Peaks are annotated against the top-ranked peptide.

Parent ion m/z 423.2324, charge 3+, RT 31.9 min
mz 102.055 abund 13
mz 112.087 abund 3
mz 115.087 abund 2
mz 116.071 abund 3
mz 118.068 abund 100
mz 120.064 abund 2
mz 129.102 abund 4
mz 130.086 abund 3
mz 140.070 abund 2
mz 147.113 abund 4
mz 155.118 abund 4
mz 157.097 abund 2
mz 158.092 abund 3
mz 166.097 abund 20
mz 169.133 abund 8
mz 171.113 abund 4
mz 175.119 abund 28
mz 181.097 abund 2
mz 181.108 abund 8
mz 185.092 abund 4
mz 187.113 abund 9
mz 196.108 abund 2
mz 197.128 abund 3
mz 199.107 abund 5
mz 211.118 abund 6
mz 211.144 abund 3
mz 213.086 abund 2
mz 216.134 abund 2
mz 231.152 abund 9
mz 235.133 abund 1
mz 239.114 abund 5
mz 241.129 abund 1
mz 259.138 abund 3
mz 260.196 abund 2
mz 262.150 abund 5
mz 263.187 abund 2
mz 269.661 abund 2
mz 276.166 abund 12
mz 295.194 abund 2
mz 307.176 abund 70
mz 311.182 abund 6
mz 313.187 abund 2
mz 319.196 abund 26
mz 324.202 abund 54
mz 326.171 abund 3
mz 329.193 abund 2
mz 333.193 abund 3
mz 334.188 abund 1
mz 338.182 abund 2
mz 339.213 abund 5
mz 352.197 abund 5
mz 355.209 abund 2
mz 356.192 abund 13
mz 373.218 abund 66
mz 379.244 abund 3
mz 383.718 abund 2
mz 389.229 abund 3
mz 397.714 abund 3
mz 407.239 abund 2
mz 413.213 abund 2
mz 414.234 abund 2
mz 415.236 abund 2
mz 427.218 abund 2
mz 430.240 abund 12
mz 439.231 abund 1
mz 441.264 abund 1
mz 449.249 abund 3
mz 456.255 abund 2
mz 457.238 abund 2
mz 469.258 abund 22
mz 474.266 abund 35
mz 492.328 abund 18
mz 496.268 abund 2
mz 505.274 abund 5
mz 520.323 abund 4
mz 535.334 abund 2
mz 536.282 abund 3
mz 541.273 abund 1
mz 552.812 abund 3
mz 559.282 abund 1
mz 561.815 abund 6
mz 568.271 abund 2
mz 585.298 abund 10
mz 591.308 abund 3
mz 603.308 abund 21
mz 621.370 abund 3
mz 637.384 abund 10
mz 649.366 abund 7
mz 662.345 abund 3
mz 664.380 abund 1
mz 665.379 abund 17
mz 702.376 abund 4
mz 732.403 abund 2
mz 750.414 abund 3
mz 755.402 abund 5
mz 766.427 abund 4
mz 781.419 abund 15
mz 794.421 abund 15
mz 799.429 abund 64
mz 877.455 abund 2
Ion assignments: none made
Candidate: no confident match

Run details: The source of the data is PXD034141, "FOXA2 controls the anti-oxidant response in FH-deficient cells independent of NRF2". Organism of origin: Mus musculus. Experimental condition: strain: Fh1fl/fl cell line; material: cells; genotype: wild type (Fh1 floxed); treatment: normal IgG pull-down; time: 48 hours culture; extract: RIME immunoprecipitation, on-bead tryptic digest. Protease: trypsin. Data were collected with HCD fragmentation on Q Exactive HF.